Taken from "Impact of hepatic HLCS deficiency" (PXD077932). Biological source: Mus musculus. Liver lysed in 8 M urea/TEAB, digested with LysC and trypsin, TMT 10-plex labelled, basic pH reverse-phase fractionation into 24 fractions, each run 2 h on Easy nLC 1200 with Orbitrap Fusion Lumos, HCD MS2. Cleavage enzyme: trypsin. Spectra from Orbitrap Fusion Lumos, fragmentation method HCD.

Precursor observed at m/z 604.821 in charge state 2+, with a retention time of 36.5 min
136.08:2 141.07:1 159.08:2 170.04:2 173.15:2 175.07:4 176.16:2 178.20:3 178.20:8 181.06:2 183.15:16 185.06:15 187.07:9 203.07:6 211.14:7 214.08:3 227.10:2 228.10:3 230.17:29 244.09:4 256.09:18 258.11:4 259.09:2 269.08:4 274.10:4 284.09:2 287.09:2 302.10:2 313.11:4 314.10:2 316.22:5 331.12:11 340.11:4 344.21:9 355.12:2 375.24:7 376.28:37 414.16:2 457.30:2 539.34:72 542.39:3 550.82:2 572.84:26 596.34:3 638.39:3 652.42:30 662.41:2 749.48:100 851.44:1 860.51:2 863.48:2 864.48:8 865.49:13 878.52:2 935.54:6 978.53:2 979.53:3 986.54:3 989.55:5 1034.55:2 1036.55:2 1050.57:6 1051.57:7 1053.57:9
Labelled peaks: y1 +K(+229.16) 376.28; y2 +Y 539.34; y3 +L 652.42; y4 +P 749.48; y4²⁺ 375.24; y5 +E 878.52; y6 +G 935.54; b2 +DS 203.07; b3 +A 274.10; b4 +G 331.12; y5-H2O 860.51; y7-NH3 989.55; b2-H2O 185.06; b3-H2O 256.09; b4-H2O 313.11; a2 175.07; internal-SA-H2O 141.07; internal-SA 159.08; internal-PL-CO 183.15; internal-GE 187.07; internal-PL 211.14; internal-EP 227.10; internal-AGE 258.11; imm. Y 136.08; cleaved tag 230.17
Best hit: DSAGEPLYK(+229.16)
How sure: secure, 99%
Competing matches: none in contention
Theoretical neutral mass: 1207.6288 Da | Matched intensity: 71% | Cleavages seen: 7 of 8 | Source protein: Plexin-B2 (Plxnb2, B2RXS4) | Taxon: Mus musculus